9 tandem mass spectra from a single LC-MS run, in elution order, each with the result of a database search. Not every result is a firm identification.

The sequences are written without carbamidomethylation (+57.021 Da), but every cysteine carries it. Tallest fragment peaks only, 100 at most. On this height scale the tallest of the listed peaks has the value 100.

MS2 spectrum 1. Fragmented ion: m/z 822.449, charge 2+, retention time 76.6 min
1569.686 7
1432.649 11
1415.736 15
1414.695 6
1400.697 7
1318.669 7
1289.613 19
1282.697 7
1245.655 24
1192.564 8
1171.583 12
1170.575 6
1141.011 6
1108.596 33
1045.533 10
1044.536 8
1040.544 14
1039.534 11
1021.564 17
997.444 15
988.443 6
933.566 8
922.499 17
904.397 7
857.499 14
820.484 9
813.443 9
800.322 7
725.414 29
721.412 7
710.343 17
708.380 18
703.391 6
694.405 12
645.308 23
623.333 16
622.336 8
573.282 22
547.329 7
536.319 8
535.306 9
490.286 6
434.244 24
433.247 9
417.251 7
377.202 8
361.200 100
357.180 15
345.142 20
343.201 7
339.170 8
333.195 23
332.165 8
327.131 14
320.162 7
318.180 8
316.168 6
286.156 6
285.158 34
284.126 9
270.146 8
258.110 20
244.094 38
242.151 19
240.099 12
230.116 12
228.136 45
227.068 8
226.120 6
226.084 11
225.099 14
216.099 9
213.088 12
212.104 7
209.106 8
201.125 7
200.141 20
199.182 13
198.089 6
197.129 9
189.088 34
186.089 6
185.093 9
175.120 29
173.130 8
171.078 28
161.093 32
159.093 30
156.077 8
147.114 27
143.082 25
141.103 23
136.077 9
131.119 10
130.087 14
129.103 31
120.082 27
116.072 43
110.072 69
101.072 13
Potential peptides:
* NIGIHSVVIHPDWR picked at isotope +1, 99%
Modifications: none | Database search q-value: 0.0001 | From protein: Polyamine acetyltransferase (CAALFM_C114500CA, A0A1D8PFY0) | Organism: Candida albicans | Observed mass: 1642.883 Da (M+1 peak)
Fragment annotation: 361.20 = y2+, 110.07 = imm(H), 228.14 = b2+, 285.16 = b3+, 1108.60 = y9+, 159.09 = imm(W), 175.12 = y1+, 1245.66 = y10+, 573.28 = y4+, 200.14 = a2+, 708.38 = y12++, 1021.56 = y8+, 710.34 = y5+, 922.50 = y7+, 623.33 = y10++, 535.31 = b5+, 813.44 = precursor-NH3++, 933.57 = b9+, 622.34 = b6+, 1282.70 = b12+, 703.39 = b7-H2O+

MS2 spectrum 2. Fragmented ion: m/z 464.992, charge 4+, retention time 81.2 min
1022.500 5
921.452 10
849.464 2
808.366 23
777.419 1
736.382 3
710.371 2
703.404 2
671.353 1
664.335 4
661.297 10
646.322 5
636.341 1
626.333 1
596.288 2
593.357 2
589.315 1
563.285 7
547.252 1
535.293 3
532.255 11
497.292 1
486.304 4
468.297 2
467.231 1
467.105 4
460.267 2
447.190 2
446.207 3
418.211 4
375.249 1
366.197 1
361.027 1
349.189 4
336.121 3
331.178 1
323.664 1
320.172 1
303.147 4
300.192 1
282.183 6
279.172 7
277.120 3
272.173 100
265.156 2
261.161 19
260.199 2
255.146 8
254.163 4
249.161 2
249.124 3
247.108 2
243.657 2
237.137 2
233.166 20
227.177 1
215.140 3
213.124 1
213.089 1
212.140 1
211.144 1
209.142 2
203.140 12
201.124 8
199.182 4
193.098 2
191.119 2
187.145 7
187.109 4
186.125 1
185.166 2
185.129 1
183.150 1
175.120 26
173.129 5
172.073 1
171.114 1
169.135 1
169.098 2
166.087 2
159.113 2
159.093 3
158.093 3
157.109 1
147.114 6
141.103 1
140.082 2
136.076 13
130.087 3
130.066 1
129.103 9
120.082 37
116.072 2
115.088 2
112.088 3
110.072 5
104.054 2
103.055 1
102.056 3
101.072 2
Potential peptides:
* KGYDVTLFEYRPDPR picked at isotope +1, 99%
Modifications: none | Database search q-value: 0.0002 | From protein: Kynurenine 3-monooxygenase (BNA4, Q5A7M3) | Organism: Candida albicans | Observed mass: 1855.939 Da (M+1 peak)
Fragment annotation: 272.17 = y2+, 120.08 = imm(F), 175.12 = y1+, 233.17 = internal LF-CO, 261.16 = internal LF, 136.08 = imm(Y), 532.26 = internal YRPD, 201.12 = internal VT, 255.15 = y2-NH3+, 563.29 = b5+, 187.15 = internal TL-CO, 173.13 = internal VT-CO, 646.32 = b6-H2O+, 664.34 = b6+, 349.19 = b3+, 254.16 = y2-H2O+, 215.14 = internal TL, 446.21 = b4-H2O+, 158.09 = y1-NH3+, 102.06 = imm(E), 112.09 = imm(R-NH3), 277.12 = internal FE, 535.29 = a5+, 336.12 = internal GYD, 249.12 = internal FE-CO, 447.19 = b4-NH3+, 169.10 = b2-NH3+, 596.29 = internal FEYR, 636.34 = a6+, 157.11 = y1-H2O+, 323.66 = b6-H2O++, 320.17 = internal YR, 331.18 = b3-H2O+, 186.13 = b2+, 467.23 = y4-NH3+, 213.09 = internal PD, 777.42 = b7+

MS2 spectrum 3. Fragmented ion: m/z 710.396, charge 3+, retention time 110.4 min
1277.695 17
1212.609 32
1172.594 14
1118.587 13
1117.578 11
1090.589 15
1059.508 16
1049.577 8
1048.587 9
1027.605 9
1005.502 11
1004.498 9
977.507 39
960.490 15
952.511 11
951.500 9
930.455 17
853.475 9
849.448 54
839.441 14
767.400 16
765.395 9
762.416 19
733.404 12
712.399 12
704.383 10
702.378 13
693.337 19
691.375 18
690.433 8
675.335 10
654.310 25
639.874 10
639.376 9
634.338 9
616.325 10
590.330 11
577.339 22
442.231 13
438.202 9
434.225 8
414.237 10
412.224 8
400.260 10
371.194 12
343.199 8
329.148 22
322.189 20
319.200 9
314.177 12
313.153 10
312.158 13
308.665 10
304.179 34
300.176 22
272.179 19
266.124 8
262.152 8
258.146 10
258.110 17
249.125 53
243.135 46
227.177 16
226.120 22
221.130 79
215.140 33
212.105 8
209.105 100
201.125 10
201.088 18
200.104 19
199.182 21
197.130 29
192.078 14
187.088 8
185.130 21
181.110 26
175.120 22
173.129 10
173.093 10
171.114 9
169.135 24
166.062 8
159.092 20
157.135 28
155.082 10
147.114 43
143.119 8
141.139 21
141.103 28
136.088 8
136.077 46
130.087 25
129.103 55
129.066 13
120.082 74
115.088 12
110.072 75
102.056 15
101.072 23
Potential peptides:
* HALPQSVFTVDKDLPFSVK picked at isotope +1, 85%
Modifications: none | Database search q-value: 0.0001 | From protein: non-specific serine/threonine protein kinase (FUN31, A0A1D8PKQ6) | Organism: Candida albicans | Observed mass: 2128.166 Da (M+1 peak)
Fragment annotation: 209.11 = b2+, 110.07 = imm(H), 120.08 = imm(F), 129.10 = y1-H2O+, 147.11 = y1+, 304.18 = b3-H2O+, 181.11 = a2+, 130.09 = y1-NH3+, 101.07 = imm(Q), 577.34 = y5+, 322.19 = b3+, 733.40 = b7+, 308.67 = b6-H2O++, 616.33 = b6-H2O+, 704.38 = precursor-NH3+++, 313.15 = internal PQS, 634.34 = b6+, 343.20 = internal VDK, 412.22 = internal PQSV

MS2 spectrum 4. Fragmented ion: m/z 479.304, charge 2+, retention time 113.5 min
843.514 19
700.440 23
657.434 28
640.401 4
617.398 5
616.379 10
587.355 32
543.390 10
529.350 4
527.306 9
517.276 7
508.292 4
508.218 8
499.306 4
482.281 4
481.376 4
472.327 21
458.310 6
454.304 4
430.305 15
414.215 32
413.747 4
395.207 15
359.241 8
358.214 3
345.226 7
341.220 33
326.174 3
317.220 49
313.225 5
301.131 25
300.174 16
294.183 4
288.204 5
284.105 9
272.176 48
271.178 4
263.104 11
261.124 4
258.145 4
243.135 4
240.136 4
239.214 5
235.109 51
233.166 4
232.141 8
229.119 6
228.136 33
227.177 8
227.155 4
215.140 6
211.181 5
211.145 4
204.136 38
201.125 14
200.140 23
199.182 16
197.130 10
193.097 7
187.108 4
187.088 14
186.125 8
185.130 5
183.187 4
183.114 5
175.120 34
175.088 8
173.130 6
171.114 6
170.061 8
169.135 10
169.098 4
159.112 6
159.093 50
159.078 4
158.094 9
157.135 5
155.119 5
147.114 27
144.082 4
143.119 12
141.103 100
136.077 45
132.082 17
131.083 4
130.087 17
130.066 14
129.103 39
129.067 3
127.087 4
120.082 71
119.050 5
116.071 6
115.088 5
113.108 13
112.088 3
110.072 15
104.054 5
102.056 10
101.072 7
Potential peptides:
* IWNLILGK picked at isotope +1, 99%
Modifications: none | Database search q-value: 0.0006 | From protein: J domain-containing protein (CAALFM_CR05130CA, A0A1D8PSY2) | Organism: Candida albicans | Observed mass: 956.593 Da (M+1 peak)
Fragment annotation: 159.09 = imm(W), 317.22 = y3+, 272.18 = a2+, 129.10 = y1-H2O+, 204.14 = y2+, 341.22 = internal NLI, 414.22 = b3+, 657.43 = y6+, 147.11 = y1+, 843.51 = y7+, 130.09 = y1-NH3+, 300.17 = b2+, 430.31 = y4+, 543.39 = y5+, 527.31 = b4+, 186.13 = y2-H2O+, 640.40 = y6-NH3+, 454.30 = internal NLIL, 499.31 = a4+, 187.11 = y2-NH3+, 413.75 = y7-NH3++

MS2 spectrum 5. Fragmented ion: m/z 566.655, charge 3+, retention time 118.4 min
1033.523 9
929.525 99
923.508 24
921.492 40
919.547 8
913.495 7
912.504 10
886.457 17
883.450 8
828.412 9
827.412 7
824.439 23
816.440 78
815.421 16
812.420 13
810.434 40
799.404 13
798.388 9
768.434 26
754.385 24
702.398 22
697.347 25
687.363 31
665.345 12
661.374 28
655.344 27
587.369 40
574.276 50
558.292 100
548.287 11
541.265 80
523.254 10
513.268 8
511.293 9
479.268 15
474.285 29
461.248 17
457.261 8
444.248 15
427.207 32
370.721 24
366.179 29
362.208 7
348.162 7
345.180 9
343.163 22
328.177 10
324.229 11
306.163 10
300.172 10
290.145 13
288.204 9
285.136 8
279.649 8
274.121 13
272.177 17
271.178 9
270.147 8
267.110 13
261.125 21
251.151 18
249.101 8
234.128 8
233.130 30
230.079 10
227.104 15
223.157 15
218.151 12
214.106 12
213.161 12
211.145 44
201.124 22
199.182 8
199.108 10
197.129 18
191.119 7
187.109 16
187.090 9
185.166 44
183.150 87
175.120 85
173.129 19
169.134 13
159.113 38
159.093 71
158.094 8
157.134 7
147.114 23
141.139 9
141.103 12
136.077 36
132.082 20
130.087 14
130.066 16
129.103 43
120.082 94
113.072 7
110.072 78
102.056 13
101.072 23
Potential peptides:
* KSEVNPIINDLWLR picked at isotope +1, 99%
Modifications: none | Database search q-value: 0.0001 | From protein: Eukaryotic translation initiation factor 4E (TIF45, Q9P975) | Organism: Candida albicans | Observed mass: 1696.943 Da (M+1 peak)
Fragment annotation: 558.29 = b5+, 929.53 = y7+, 175.12 = y1+, 541.27 = b5-NH3+, 816.44 = y6+, 159.09 = imm(W), 587.37 = y4+, 474.29 = y3+, 655.34 = b6+, 768.43 = b7+, 702.40 = y5+, 343.16 = internal EVN, 444.25 = b4+, 102.06 = imm(E), 324.23 = internal PII, 199.11 = b2-NH3+, 912.50 = y7-NH3+, 328.18 = b6++, 288.20 = y2+, 271.18 = y2-NH3+, 345.18 = b3+, 279.65 = b5++, 158.09 = y1-NH3+, 457.26 = y3-NH3+

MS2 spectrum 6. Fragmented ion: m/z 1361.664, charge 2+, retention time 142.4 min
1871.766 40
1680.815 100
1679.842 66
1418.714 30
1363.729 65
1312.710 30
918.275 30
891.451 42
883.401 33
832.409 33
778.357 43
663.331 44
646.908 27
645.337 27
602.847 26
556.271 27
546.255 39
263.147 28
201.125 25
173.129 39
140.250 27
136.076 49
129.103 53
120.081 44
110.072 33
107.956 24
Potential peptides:
* TVESFVESYPISNMFVIDGEKDSK picked at isotope +1, 60%
Observed mass: 2721.313 Da (M+1 peak)
Fragment annotation: 1679.84 = y15+, 129.10 = y1-H2O+, 136.08 = imm(Y), 663.33 = b6+, 120.08 = imm(F), 778.36 = y7+, 891.45 = y8+, 173.13 = a2+, 546.26 = b5-H2O+, 645.34 = b6-H2O+, 201.13 = b2+

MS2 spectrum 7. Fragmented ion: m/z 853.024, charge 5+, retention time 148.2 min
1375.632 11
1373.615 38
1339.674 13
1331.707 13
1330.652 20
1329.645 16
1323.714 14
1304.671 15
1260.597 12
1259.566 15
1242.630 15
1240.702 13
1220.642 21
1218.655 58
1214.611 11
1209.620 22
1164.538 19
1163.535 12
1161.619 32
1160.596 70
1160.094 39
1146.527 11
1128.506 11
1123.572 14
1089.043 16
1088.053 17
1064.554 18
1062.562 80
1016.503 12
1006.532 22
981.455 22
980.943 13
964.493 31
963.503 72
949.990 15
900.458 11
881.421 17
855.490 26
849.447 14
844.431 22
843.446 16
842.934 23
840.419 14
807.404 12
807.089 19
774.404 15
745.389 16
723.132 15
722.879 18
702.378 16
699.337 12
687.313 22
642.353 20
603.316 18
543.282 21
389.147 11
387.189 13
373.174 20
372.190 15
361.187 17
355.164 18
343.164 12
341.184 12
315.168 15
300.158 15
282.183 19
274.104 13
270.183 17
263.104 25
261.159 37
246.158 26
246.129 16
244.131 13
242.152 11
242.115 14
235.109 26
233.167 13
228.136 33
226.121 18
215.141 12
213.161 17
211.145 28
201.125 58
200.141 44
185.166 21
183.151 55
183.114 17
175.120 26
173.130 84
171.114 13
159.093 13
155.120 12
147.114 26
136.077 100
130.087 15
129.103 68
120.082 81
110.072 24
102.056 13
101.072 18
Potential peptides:
* SLNVGDHGTTYGGNPLASTVGSYIVDHIGDKEFLQQVENK picked at isotope +1, 90%
Modifications: none | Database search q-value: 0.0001 | From protein: Acetylornithine aminotransferase, mitochondrial (ARG8, A0A1D8PM83) | Organism: Candida albicans | Observed mass: 4260.084 Da (M+1 peak)
Fragment annotation: 136.08 = imm(Y), 173.13 = a2+, 120.08 = imm(F), 1160.60 = y20++ isotope, 129.10 = y1-H2O+, 201.13 = b2+, 1160.09 = y20++, 1373.62 = b14+, 261.16 = y2+, 147.11 = y1+, 110.07 = imm(H), 842.93 = y14++, 1209.62 = y21++, 687.31 = b14++, 1006.53 = y17++, 373.17 = y3-NH3+, 1330.65 = y24-NH3++, 282.18 = internal PLA, 101.07 = imm(Q), 183.11 = b2-H2O+, 881.42 = b9+, 1088.05 = y18++, 745.39 = y6+, 1259.57 = b13+, 130.09 = y1-NH3+, 774.40 = y13++, 300.16 = y5-H2O++, 372.19 = y3-H2O+, 949.99 = y16++, 315.17 = b3+, 244.13 = y2-NH3+, 102.06 = imm(E), 343.16 = internal VEN, 1128.51 = b11-NH3+, 900.46 = y15++

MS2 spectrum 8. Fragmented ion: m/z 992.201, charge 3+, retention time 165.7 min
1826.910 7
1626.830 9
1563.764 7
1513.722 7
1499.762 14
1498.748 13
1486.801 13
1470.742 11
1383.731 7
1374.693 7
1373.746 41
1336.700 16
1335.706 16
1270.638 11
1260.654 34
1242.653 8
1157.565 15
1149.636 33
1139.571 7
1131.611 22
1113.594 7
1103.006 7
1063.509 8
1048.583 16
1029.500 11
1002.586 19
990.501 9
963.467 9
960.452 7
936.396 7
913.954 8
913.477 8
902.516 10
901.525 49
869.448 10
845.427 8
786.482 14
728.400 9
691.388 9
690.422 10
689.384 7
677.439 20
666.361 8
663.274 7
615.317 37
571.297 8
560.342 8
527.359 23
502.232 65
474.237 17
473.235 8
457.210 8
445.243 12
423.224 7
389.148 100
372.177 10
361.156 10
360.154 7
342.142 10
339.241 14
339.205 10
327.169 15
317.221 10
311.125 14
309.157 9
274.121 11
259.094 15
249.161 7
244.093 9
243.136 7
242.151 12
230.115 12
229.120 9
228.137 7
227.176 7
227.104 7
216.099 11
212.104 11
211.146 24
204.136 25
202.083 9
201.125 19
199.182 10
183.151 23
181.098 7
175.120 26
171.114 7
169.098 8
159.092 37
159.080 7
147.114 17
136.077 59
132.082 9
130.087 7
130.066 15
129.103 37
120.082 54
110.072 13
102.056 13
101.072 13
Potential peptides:
* SNTGLPLKPIQPTQYWTFDNALSLLR picked at isotope +1, 45%
* SNTGLPLKPIQ(deam)PTQYWTFDNALSLLR, 35%
* SNTGLPLKPIQPTQ(deam)YWTFDNALSLLR, 10%
From protein: Nucleoporin NUP188 (NUP188, A0A1D8PEL3) | Organism: Candida albicans | Observed mass: 2973.581 Da (M+1 peak)
Fragment annotation, assuming the first: 136.08 = imm(Y), 120.08 = imm(F), 901.53 = y8+, 159.09 = imm(W), 1149.64 = y10+, 175.12 = y1+, 1131.61 = y10-H2O+, 677.44 = internal PLKPIQ, 1336.70 = y11+ isotope, 1335.71 = y11+, 1048.58 = y9+, 327.17 = internal QPT, 786.48 = y7+, 339.24 = internal PLK, 1499.76 = y12+ isotope, 101.07 = imm(Q), 1498.75 = y12+, 445.24 = a5+, 342.14 = b4-H2O+, 339.21 = internal PIQ, 202.08 = b2+, 309.16 = internal QPT-H2O, 1626.83 = y13+, 1242.65 = y21-NH3++, 473.24 = b5+, 360.15 = b4+

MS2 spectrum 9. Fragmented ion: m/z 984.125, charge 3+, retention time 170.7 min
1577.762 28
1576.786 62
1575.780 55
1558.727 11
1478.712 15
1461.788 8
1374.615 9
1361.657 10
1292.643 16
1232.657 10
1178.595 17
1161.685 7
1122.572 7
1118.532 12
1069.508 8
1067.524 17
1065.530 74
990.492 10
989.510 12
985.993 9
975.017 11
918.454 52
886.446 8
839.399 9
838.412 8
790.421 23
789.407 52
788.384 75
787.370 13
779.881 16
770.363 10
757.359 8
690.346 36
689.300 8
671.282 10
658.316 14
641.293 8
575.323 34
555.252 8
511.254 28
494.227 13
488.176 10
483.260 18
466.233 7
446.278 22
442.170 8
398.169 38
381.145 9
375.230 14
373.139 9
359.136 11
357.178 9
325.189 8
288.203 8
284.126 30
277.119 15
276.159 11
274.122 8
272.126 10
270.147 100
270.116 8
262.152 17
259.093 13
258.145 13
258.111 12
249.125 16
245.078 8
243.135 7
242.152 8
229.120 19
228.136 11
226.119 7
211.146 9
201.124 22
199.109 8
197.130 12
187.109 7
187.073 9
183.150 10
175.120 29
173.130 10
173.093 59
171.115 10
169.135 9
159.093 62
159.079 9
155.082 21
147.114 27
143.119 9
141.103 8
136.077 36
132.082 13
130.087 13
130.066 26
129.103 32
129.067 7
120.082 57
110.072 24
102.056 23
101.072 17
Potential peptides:
* GSSWEAAVEDGWVPGENLFEVDEAISR picked at isotope +1, 99%
Modifications: none | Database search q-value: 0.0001 | From protein: Ketol-acid reductoisomerase, mitochondrial (ILV5, A0A1D8PPG7) | Organism: Candida albicans | Observed mass: 2949.353 Da (M+1 peak)
Fragment annotation: 788.38 = y14++, 1065.53 = y9+, 1576.79 = y14+ isotope, 159.09 = imm(W), 120.08 = imm(F), 1575.78 = y14+, 789.41 = y7+, 918.45 = y8+, 398.17 = internal PGEN, 690.35 = y6+, 575.32 = y5+, 284.13 = internal PGE, 175.12 = y1+, 511.25 = internal PGENL, 102.06 = imm(E), 446.28 = y4+, 262.15 = y2+, 1178.60 = y10+, 1292.64 = y11+, 779.88 = y14-NH3++, 1478.71 = y13+, 375.23 = y3+, 359.14 = internal DGW, 1558.73 = y14-NH3+, 770.36 = b8-H2O+, 272.13 = internal EAA, 671.28 = b7-H2O+, 1374.62 = b13+, 357.18 = internal ENL, 689.30 = b7+, 242.15 = internal AAV

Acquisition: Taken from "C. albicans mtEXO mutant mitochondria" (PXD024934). The sample analysed here came from Candida albicans. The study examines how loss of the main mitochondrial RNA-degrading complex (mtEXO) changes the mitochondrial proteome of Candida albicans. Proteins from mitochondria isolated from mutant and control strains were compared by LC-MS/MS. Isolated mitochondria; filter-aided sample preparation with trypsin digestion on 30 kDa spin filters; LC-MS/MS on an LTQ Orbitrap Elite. The sample: material: isolated mitochondria; extract: FASP trypsin digest. Cleaved with trypsin. Measured on LTQ Orbitrap Elite (HCD).